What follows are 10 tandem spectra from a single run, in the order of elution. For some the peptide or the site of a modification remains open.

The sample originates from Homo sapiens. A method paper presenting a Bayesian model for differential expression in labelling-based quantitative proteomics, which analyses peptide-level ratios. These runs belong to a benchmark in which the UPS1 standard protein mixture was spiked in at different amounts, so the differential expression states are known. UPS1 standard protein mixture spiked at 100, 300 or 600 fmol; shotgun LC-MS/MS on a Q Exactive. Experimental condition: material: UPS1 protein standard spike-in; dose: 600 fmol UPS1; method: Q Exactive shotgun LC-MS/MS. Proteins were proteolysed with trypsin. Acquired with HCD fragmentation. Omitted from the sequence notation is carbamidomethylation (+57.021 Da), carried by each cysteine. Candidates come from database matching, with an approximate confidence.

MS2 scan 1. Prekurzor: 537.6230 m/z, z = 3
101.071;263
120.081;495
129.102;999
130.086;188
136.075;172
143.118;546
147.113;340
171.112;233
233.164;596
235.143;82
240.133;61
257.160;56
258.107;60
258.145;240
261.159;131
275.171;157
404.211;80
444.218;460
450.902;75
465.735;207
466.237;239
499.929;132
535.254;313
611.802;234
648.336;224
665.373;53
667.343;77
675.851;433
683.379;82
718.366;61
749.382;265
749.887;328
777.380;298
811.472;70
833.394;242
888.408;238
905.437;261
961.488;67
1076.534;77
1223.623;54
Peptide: LFKNFKDDQSIQK
Posterior probability: 99%
Other possibilities: nothing close
PTMs: none | From protein: Interferon gamma (IFNG, P01579) | Position in protein: 79-91 | Observed mass: 1609.847 Da | Stretches of unproven order: N4-F5, D8-I11
Annotation: 101.071 imm. Q; 120.081 imm. F; 129.102 y1-H2O; 130.086 y1-NH3; 147.113 y1; 233.164 a2; 257.160 y2-H2O; 258.145 y2-NH3; 261.159 b2; 275.171 y2; 450.902 y11^3; 611.802 y10^2; 667.343 y11-NH3^2; 675.851 y11^2; 718.366 y6; 749.382 y12^2; 749.887 y12^2 M+1; 833.394 y7; 961.488 y8

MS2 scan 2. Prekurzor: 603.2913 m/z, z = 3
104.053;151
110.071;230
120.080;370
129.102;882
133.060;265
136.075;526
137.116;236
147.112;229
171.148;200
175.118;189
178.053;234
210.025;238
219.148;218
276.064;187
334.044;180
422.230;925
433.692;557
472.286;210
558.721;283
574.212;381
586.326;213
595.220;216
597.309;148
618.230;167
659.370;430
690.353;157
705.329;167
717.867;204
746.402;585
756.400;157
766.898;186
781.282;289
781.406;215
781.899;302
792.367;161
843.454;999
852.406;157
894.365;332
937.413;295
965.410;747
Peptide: DCEGRYLAPSGPSGTLK
Posterior probability: 99%
Other possibilities: nothing close
PTMs: only the fixed ones | From protein: Fascin (FSCN1, Q16658) | Position in protein: 225-241 | Observed mass: 1806.852 Da | Stretches of unproven order: D1-C2, E3-R5, L7-A8, G11-L16
Annotation: 129.102 y1-H2O; 136.075 imm. Y; 147.112 y1; 276.064 b2; 422.230 y9^2; 618.230 b5; 659.370 y7; 746.402 y8; 766.898 y15^2; 781.282 b6; 843.454 y9; 937.413 a8; 965.410 b8

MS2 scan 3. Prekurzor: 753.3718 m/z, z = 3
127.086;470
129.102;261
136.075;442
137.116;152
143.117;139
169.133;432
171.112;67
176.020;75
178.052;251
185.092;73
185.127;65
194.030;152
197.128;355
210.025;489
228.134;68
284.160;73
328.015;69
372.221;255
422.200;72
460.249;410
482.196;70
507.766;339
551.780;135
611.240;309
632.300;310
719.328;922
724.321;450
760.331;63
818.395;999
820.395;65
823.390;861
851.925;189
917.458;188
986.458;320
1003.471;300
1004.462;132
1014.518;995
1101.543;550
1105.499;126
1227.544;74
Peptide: TDHGAEIVYK[+43.0058]SPVVSGDTSPR
Posterior probability: 99%
Other possibilities: nothing close
PTMs: carbamylation on K10 | From protein: Microtubule-associated protein tau (MAPT, P10636) | Position in protein: 703-723 | Observed mass: 2257.094 Da | Stretches of unproven order: T1-A5, G16-D17, T18-R21
Annotation: 136.075 imm. Y; 169.133 internal PV-CO; 185.092 internal SP; 197.128 internal PV; 284.160 internal SPV; 422.200 internal YK[+43.0058]S; 460.249 y4; 482.196 b5; 507.766 y10^2; 611.240 b6; 632.300 y6; 719.328 y7; 724.321 b7; 818.395 y8; 823.390 b8; 917.458 y9; 986.458 b9; 1014.518 y10; 1101.543 y11; 1227.544 b11-NH3

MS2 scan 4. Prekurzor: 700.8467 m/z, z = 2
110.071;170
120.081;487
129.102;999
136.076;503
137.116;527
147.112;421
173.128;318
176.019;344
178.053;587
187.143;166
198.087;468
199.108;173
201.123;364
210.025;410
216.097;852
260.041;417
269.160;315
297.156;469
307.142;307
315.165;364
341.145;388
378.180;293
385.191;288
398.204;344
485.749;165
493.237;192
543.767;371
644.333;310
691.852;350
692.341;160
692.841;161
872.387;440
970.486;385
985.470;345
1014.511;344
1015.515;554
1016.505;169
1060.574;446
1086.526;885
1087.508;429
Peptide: [+43.0058]-ATVTLEDHLACK
Posterior probability: 99%
Other possibilities: nothing close
PTMs: carbamylation on the N-terminus | From protein: Platelet-derived growth factor subunit B (PDGFB, P01127) | Position in protein: 168-179 | Observed mass: 1399.679 Da | Stretches of unproven order: A1-T2, E6-L9
Annotation: 110.071 imm. H; 129.102 y1-H2O; 147.112 y1; 173.128 internal TV-CO; 198.087 b2-H2O; 201.123 internal TV; 216.097 b2; 297.156 b3-H2O; 307.142 y2; 315.165 b3; 378.180 y3; 398.204 b4-H2O; 493.237 y8^2; 543.767 y9^2; 872.387 y7; 985.470 y8; 1086.526 y9

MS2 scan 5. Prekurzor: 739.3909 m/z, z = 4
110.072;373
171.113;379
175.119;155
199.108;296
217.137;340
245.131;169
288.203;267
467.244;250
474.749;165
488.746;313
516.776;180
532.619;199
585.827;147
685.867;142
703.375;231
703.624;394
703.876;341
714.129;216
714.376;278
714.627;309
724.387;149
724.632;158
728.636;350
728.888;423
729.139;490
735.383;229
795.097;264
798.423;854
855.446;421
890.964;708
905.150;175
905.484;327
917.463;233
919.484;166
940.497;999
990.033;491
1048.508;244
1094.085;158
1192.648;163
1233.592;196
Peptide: [+43.0058]-TPSDKPVAHVVANPQAEGQLQWLNRR
Posterior probability: 90%
Other possibilities: nothing close
PTMs: carbamylation on the N-terminus | From protein: Tumor necrosis factor (TNF, P01375) | Position in protein: 83-108 | Observed mass: 2953.534 Da | Stretches of unproven order: S3-K5, P6-V7, A8-H9, A16-E17, G18-R25
Annotation: 110.072 imm. H; 171.113 internal VA; 175.119 y1; 488.746 b9^2; 532.619 y13^3; 585.827 y9^2; 685.867 y11^2; 703.375 y25^4; 703.624 y25^4 M+1; 703.876 y25^4 M+2; 728.888 b14^2; 795.097 y21^3; 798.423 y13^2; 855.446 y14^2; 890.964 y15^2; 905.150 y24^3; 905.484 y24^3 M+1; 940.497 y16^2; 990.033 y17^2; 1094.085 y19^2

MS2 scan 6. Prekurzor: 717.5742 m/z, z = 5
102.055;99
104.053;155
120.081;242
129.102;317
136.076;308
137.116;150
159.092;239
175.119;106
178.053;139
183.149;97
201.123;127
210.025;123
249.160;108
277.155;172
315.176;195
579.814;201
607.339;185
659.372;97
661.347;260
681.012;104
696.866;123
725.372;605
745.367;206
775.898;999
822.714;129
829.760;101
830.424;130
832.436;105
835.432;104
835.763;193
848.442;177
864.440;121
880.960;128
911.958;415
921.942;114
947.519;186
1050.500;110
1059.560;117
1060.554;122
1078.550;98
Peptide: ESGLKYVAVMPPHIGDQPLTGAYTVTLDGRGPSR picked at isotope +1
Posterior probability: 90%
Other possibilities: nothing close
PTMs: none | From protein: Flavin reductase (NADPH) (BLVRB, P30043) | Position in protein: 141-174 | Observed mass: 3582.835 Da (M+1 peak) | Stretches of unproven order: E1-A8, P11-Q17, T24-D28, G29-S33
Annotation: 102.055 a1; 104.053 imm. M; 136.076 imm. Y; 175.119 y1; 201.123 internal TV; 315.176 y6^2; 579.814 y11^2; 661.347 y12^2; 696.866 y13^2; 725.372 y14^2; 775.898 y15^2; 832.436 y16^2; 835.763 y24^3; 848.442 b8; 880.960 y17^2; 911.958 b17^2; 947.519 b9; 1060.554 b10-H2O; 1078.550 b10

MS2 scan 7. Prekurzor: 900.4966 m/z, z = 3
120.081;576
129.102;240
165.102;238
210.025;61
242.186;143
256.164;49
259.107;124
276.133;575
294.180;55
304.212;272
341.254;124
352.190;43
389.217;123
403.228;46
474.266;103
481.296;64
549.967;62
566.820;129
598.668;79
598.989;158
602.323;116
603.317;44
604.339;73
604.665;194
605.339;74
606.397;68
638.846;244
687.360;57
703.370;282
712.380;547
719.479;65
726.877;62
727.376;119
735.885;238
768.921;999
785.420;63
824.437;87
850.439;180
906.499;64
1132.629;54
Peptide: FGKDKSPKFQLFGSPSGQKDLLFK
Posterior probability: 90%
Other possibilities: nothing close
PTMs: none | From protein: Lactotransferrin (LTF, P02788) | Position in protein: 297-320 | Observed mass: 2698.468 Da | Stretches of unproven order: F1-Q10, G13-S14, P15-L22, F23-K24
Annotation: 120.081 imm. F; 129.102 y1-H2O; 276.133 internal FQ; 294.180 y2; 389.217 internal FQL; 566.820 y10^2; 638.846 b11^2; 703.370 y13-H2O^2; 712.380 b12^2; 768.921 y14^2; 1132.629 y10

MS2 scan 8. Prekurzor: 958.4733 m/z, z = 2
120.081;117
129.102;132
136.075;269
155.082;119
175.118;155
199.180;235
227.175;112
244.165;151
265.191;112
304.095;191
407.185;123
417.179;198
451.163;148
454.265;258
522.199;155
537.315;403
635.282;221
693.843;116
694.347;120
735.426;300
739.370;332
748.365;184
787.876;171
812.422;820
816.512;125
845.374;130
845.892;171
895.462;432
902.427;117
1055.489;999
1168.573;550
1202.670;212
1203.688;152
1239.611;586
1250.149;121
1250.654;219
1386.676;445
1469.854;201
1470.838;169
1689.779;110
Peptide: ILDGMFAICGVSDSKFR
Posterior probability: 99%
Other possibilities: nothing close
PTMs: only the fixed ones | From protein: Histidine--tRNA ligase, cytoplasmic (HARS1, P12081) | Position in protein: 216-232 | Observed mass: 1914.932 Da | Stretches of unproven order: G4-M5, G10-V11, S12-D13, S14-F16
Annotation: 120.081 imm. F; 175.118 y1; 199.180 a2; 227.175 b2; 304.095 internal DGM; 417.179 internal LDGM; 451.163 internal DGMF; 537.315 y4; 693.843 y12^2; 694.347 y12^2 M+1; 739.370 y6; 748.365 b7; 787.876 y14^2; 895.462 y8; 1055.489 y9; 1168.573 y10; 1239.611 y11; 1386.676 y12; 1689.779 y15

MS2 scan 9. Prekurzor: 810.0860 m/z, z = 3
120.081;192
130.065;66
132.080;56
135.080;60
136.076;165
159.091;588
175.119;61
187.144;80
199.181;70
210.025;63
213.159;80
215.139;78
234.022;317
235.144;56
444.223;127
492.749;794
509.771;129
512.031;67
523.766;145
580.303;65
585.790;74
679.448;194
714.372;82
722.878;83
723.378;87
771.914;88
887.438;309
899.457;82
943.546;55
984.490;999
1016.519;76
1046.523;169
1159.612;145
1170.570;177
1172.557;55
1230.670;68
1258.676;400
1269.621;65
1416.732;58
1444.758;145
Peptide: LIDRTN[+0.9840]ANFLVWPPCVEVQR
Posterior probability: 80%
Other possibilities: LIDRTNAN[+0.9840]FLVWPPCVEVQR (prob. 5%)
From protein: Platelet-derived growth factor subunit B (PDGFB, P01127) | Position in protein: 110-129 | Observed mass: 2427.236 Da
Annotation, assuming the first: 120.081 imm. F; 159.091 imm. W; 175.119 y1; 199.181 a2; 213.159 internal LV; 444.223 y7^2; 492.749 y8^2; 523.766 b9^2; 580.303 b10^2; 585.790 y9^2; 714.372 b6; 722.878 b12^2; 723.378 b12^2 M+1; 887.438 y7; 899.457 b8; 984.490 y8; 1046.523 b9; 1159.612 b10; 1170.570 y9; 1258.676 b11; 1444.758 b12

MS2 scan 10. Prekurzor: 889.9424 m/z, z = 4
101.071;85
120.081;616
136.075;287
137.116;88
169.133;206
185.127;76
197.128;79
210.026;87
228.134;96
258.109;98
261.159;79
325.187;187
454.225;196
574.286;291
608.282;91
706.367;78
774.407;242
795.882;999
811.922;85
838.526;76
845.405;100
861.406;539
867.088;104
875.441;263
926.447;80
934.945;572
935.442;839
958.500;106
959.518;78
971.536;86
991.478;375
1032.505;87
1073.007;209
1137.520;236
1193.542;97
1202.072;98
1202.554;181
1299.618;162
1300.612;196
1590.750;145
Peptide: LNSIMQASLPVQEYLFMPFDQAHKQYETAR picked at isotope +1
Posterior probability: 90%
Other possibilities: nothing close
PTMs: none | From protein: THO complex subunit 5 (THOC5, Q13769) | Position in protein: 233-262 | Observed mass: 3555.740 Da (M+1 peak) | Stretches of unproven order: L1-N2, S3-S8, P10-Q12, P18-A22, H23-R30
Annotation: 101.071 imm. Q; 120.081 imm. F; 136.075 imm. Y; 169.133 internal PV-CO; 197.128 internal PV; 228.134 b2; 258.109 internal QE; 261.159 internal LF; 325.187 internal PVQ; 454.225 internal PVQE; 795.882 y13^2; 845.405 b8; 861.406 y14^2; 934.945 y15^2; 935.442 y15^2 M+1; 958.500 b9; 991.478 y16^2; 1032.505 y8; 1073.007 y17^2; 1137.520 y18^2; 1299.618 y21^2; 1590.750 y13